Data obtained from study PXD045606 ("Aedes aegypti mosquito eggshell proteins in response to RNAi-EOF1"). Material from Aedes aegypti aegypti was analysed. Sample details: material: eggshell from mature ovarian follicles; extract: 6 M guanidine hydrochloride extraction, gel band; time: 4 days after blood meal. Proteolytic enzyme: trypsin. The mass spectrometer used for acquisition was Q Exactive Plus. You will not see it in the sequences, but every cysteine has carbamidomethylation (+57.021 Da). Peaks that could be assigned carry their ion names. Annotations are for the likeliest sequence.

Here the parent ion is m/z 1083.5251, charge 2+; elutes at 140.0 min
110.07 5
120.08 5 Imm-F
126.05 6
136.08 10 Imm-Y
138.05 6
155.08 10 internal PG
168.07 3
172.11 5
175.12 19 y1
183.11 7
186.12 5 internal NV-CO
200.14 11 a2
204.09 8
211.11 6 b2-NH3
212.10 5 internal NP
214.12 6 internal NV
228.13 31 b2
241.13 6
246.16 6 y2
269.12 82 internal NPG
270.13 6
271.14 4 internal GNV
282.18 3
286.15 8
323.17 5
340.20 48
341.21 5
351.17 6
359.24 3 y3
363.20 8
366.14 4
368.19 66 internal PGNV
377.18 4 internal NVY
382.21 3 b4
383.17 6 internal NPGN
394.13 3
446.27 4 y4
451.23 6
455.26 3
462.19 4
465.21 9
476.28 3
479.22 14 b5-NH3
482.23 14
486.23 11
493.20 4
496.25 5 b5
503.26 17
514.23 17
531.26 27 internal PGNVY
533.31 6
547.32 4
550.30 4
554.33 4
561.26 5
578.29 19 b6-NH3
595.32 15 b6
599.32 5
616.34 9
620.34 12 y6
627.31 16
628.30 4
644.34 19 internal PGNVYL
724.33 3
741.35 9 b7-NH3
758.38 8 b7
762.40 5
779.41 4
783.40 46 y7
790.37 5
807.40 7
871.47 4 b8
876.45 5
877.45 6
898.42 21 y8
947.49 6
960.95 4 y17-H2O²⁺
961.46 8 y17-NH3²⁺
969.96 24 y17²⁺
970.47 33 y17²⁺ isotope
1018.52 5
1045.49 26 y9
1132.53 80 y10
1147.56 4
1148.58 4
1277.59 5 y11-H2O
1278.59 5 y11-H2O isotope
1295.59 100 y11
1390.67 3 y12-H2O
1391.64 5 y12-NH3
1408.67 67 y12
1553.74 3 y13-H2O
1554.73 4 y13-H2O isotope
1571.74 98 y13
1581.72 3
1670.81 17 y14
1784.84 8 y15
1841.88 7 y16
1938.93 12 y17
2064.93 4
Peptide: INPGNVYLYSFDYSSSLAR (secure)
Share of listed intensity explained: 74%
Bond coverage: 16 of 18
Protein match: Carboxylic ester hydrolase (5567205, A0A1S4EX56)
Protein positions: 431-449
Organism: Aedes aegypti
Order taken from the database: I1-N2